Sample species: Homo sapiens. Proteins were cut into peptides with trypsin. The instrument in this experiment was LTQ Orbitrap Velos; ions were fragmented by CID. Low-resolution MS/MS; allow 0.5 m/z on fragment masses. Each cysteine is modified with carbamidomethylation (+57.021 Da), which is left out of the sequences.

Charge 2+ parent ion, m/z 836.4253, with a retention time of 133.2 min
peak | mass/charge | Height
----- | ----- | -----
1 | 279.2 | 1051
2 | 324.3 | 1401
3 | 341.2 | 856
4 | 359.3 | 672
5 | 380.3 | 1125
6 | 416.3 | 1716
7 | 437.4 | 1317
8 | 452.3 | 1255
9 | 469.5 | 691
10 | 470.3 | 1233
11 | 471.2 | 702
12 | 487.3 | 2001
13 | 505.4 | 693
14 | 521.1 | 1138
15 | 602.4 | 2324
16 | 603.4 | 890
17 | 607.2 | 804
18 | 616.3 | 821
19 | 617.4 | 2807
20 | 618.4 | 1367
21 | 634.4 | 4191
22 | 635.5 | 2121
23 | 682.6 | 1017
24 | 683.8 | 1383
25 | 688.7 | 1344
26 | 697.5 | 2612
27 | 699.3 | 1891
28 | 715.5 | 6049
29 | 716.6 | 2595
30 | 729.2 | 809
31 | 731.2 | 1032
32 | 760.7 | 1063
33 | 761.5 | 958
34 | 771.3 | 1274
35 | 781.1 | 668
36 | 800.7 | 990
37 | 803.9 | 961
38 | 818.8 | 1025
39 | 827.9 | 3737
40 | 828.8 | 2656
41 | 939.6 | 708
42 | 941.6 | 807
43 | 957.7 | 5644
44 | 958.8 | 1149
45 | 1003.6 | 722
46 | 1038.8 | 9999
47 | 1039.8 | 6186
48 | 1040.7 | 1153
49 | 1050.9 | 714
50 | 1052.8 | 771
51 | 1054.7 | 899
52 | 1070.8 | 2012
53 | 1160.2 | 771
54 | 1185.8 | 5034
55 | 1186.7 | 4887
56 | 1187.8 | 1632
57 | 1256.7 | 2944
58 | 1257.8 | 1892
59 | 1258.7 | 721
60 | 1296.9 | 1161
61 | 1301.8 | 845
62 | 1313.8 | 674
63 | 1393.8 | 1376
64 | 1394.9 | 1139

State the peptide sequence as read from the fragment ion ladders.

For precursor m/z 836.4253 and charge 2+: neutral mass 1670.836 Da.

y-ion series, C-terminus onward, starting at 19.018 (water plus a proton):
y2 279.2: +260.2 = a gap that may be E + M, or F + L/I, or L/I + M(+15.99), or P + Y (this step gives no order)
y3 416.3: +137.1 = H
y4 602.4: +186.1 = W
y5 715.5: +113.1 = L/I
y7 941.6: +226.1 = a gap that may be E + P, or L/I + L/I (this step gives no order)
y8 1038.8: +97.2 = P
y9 1185.8: +147.0 = F
y10 1313.8: +128.0 = K/Q
What is left from the last y ion to MH+: 358.0 = an open gap

b series, reading in from the N-terminus, initial value a proton (1.007):
b? 359.3: +358.3 = an open gap
b? 487.3: +128.0 = K/Q
b? 634.4: +147.1 = F
b? 957.7: +323.3 = a gap that may be C(+57.02) + Y, or H + W (this step gives no order)
b? 1070.8: +113.1 = L/I
b? 1256.7: +185.9 = W
b? 1393.8: +137.1 = H
The last b ion falls 260.0 short of MH+ minus water, which corresponds to a gap that may be E + M, or F + L/I, or L/I + M(+15.99), or P + Y (this step gives no order)

So far the sequence reads (358.3 Da)(K/Q)FP(226.1 Da)LWH(260.2 Da), with masses in place of the unread parts. L is written for L/I.

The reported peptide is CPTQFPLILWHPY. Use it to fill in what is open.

C(+57.02)PT accounts for the 358.3 gap (calc. 358.131).
LI accounts for the 226.1 gap (calc. 226.168).
PY accounts for the 260.2 gap (calc. 260.116).
Whole peptide: calculated 1670.828 Da, measured 1670.836.

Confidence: 99%
What each peak is:
- 279.2: y2
- 341.2: b3-18
- 359.3: b3
- 416.3: y3
- 469.5: b4-18
- 470.3: b4-17
- 487.3: b4
- 602.4: y4
- 603.4: y4 13C
- 616.3: b5-18
- 617.4: b5-17
- 618.4: b5-17 13C
- 634.4: b5
- 635.5: b5 13C
- 697.5: y5-18 or b11^2
- 715.5: y5
- 716.6: y5 13C
- 827.9: p-18^2
- 939.6: b8-18
- 941.6: y7
- 957.7: b8
- 958.8: b8 13C
- 1038.8: y8
- 1039.8: y8 13C
- 1052.8: b9-18
- 1070.8: b9
- 1185.8: y9
- 1256.7: b10
- 1257.8: b10 13C
- 1313.8: y10
- 1393.8: b11
- 1394.9: b11 13C